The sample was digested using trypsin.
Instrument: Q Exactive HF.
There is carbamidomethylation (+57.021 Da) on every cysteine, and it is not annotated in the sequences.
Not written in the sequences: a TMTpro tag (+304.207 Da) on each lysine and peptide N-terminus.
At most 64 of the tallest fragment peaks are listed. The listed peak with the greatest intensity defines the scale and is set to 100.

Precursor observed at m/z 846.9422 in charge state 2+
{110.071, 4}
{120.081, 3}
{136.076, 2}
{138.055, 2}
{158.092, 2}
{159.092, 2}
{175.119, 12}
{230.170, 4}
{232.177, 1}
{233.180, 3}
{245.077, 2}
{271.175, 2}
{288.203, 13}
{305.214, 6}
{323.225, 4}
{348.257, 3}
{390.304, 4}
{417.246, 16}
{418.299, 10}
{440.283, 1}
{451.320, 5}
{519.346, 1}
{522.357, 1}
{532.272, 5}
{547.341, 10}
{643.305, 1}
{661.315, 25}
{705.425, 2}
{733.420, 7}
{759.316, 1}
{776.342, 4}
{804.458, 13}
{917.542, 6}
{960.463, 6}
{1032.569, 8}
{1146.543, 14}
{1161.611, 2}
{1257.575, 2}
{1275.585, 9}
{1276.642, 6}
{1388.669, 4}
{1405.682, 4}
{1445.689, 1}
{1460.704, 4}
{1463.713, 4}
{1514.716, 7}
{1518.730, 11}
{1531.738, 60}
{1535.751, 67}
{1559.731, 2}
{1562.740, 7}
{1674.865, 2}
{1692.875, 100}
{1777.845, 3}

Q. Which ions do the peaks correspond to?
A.
y1-NH3 158.092
immonium W 159.092
y1 175.119
y2-NH3 271.175
y2 288.203
intact tag 305.214
a1 390.304
y3 417.246
b1 418.299
a2 519.346
y4 532.272
b2 547.341
y5-H2O 643.305
y5 661.315
a3 705.425
b3 733.420
y6-NH3 759.316
y6 776.342
b4 804.458
b5 917.542
y8 960.463
b6 1032.569
y9 1146.543
b7 1161.611
y10-H2O 1257.575
y10 1275.585
b8 1276.642
b9 1405.682
precursor 1692.875

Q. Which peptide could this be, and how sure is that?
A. LEWAIDEDELR (prob. 99%)

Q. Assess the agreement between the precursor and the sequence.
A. m/z (calc) = 846.9418; error = +0.4 ppm.

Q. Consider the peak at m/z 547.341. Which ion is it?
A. m/z 547.341 is labelled b2, which refers to the first 2 residues (LE), charge 1+.

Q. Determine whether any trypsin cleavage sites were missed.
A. Zero missed sites.